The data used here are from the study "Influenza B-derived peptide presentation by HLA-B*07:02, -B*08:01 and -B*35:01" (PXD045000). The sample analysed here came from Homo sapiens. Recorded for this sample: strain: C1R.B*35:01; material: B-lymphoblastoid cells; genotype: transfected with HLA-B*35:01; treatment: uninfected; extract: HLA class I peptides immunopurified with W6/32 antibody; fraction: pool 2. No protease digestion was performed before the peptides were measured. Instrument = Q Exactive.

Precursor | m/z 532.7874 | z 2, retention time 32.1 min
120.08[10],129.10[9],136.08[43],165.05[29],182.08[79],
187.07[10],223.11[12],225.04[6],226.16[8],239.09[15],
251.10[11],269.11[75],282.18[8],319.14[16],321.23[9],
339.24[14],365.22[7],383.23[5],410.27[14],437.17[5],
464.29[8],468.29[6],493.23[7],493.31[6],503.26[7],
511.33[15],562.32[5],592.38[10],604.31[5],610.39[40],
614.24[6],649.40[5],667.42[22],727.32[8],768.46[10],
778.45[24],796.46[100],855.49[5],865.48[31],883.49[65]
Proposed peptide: KPIATVGESY (confidence 0.99)
Modified residues: none
Explained intensity: 80%
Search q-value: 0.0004
Protein: Focadhesin (FOCAD, Q5VW36)
Species: Homo sapiens
What each peak is:
136.08 Imm-Y
182.08 y1
187.07 internal GE
226.16 b2
251.10 y2-H2O
269.11 y2
282.18 internal PIA
321.23 b3-H2O
339.24 b3
383.23 internal PIAT
410.27 b4
437.17 y4-H2O
493.31 b5-H2O
511.33 b5
592.38 b6-H2O
610.39 b6
649.40 b7-H2O
667.42 b7
768.46 a8
778.45 b8-H2O
796.46 b8
855.49 a9
865.48 b9-H2O
883.49 b9